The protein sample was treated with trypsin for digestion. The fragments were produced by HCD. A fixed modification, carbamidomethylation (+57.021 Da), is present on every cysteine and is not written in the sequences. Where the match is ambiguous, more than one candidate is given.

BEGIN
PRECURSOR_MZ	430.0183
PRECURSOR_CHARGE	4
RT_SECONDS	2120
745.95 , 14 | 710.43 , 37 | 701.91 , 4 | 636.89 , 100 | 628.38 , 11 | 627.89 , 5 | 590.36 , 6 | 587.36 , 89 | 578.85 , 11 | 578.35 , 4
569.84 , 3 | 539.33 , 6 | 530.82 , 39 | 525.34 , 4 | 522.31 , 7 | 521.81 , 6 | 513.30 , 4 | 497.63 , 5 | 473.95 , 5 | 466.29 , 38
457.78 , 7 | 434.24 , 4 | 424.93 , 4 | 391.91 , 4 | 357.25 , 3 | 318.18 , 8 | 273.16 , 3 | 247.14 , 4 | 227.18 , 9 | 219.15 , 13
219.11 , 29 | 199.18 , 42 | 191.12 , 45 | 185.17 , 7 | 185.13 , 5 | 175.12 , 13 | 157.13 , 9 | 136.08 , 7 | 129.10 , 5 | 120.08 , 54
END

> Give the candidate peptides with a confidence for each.
IIAFVLEGKRSKVTR
Probability correct: 0.99

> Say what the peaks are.
120.08 -> F immonium, 157.13 -> int. IA-CO, 175.12 -> y1, 185.13 -> int. IA, 191.12 -> int. AF-CO, 199.18 -> a2, 219.11 -> int. AF, 219.15 -> int. FV-CO, 227.18 -> b2, 247.14 -> int. FV, 318.18 -> int. AFV, 391.91 -> y10 3+, 424.93 -> y11 3+, 457.78 -> y8-NH3 2+, 466.29 -> y8 2+, 473.95 -> y12 3+, 497.63 -> y13 3+, 521.81 -> y9-H2O 2+, 522.31 -> y9-NH3 2+, 530.82 -> y9 2+, 578.35 -> y10-H2O 2+, 578.85 -> y10-NH3 2+, 587.36 -> y10 2+, 590.36 -> y5, 627.89 -> y11-H2O 2+, 628.38 -> y11-NH3 2+, 636.89 -> y11 2+, 701.91 -> y12-NH3 2+, 710.43 -> y12 2+, 745.95 -> y13 2+